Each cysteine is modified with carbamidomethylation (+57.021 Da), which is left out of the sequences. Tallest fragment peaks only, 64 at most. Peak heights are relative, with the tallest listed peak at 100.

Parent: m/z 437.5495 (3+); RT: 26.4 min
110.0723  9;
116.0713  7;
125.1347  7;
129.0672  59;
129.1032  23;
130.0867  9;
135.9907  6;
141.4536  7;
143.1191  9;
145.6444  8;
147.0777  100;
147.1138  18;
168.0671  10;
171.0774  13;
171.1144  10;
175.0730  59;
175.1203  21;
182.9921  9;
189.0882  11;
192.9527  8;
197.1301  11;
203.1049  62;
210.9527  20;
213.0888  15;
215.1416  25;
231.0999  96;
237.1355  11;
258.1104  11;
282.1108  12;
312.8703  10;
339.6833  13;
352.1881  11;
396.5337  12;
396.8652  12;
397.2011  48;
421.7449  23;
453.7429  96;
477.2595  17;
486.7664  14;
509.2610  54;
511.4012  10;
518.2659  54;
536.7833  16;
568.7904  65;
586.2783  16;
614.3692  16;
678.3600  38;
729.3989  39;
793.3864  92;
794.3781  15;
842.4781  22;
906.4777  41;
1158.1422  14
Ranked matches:
1. SSTEIDDM[Oxidation]LRK	high
Mods: oxidation on M8
Molecular formula: C52H91N15O22S
Monoisotopic mass: 1309.6184 Da
Share of listed intensity explained: 72%
Bond coverage: 6 of 10
Protein match: Exocyst complex component 6 (EXOC6, Q8TAG9)
Protein positions: 509-519
Observed mass: 1309.627 Da
Peak identities: 147.11 -> y1, 678.36 -> y5, 339.68 -> y5++, 793.39 -> y6, 397.20 -> y6++, 906.48 -> y7, 453.74 -> y7++, 518.27 -> y8++, 568.79 -> y9++, 175.07 -> b2, 129.10 -> y1-H2O, 130.09 -> y1-NH3, 614.37 -> y5-CH4SO, 729.40 -> y6-CH4SO, 842.48 -> y7-CH4SO, 421.74 -> y7-CH4SO++, 509.26 -> y8-H2O++, 258.11 -> b3-H2O, 147.08 -> a2, 171.08 -> ST-H2O internal, 189.09 -> ST internal, 203.10 -> TE-CO internal, 213.09 -> TE-H2O internal, 231.10 -> TE internal

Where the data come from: The sample was taken from Homo sapiens. Protease: trypsin. Fragment ions were generated by HCD.